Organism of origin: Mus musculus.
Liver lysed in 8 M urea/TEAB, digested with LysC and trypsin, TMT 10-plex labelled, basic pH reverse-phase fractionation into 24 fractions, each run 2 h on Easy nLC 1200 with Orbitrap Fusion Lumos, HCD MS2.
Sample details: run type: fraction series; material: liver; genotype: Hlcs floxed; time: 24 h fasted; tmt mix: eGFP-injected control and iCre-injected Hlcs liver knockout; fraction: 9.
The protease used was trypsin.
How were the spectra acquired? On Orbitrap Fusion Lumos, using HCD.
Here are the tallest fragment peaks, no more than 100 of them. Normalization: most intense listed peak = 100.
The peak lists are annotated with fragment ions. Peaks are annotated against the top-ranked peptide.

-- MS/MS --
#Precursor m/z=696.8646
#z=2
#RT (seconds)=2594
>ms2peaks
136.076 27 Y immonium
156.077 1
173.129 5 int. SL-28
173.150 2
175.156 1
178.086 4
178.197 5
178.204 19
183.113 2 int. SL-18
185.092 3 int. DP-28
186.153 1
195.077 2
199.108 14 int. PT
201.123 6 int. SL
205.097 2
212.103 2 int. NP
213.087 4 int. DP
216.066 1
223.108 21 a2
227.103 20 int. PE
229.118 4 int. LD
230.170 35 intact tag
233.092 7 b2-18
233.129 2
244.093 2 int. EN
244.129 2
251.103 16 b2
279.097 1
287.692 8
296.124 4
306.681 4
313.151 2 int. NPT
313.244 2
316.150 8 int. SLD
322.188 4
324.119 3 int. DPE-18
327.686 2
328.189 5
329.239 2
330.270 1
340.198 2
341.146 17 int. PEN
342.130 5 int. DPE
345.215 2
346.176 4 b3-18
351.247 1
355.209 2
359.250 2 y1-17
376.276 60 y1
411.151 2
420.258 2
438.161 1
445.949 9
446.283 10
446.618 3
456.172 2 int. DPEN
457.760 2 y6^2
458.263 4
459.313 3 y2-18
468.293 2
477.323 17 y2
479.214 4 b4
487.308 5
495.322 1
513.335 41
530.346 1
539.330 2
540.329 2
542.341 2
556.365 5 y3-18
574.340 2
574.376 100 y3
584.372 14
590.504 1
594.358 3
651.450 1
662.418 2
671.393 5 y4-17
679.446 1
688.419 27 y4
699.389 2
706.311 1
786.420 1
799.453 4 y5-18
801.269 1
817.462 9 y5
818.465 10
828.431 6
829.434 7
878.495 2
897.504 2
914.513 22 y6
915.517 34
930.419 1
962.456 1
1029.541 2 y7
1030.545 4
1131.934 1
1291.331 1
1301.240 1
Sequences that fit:
#1 YSLDPENPTK(+229.16)	firm
Modified residues: a TMT 6/10/11-plex tag on K10
Chemical formula: C59[13C]4H98N13[15N]O21
Theoretical neutral mass: 1391.7136 Da
Error: +0.8 ppm
Intensity explained: 63%
Bond coverage: 8 of 9
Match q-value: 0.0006
Protein match: Large ribosomal subunit protein uL22 (Rpl17, Q9CPR4)
Residues: 4-13
Organism: Mus musculus
Order not fixed by the main ion series: Y1-S2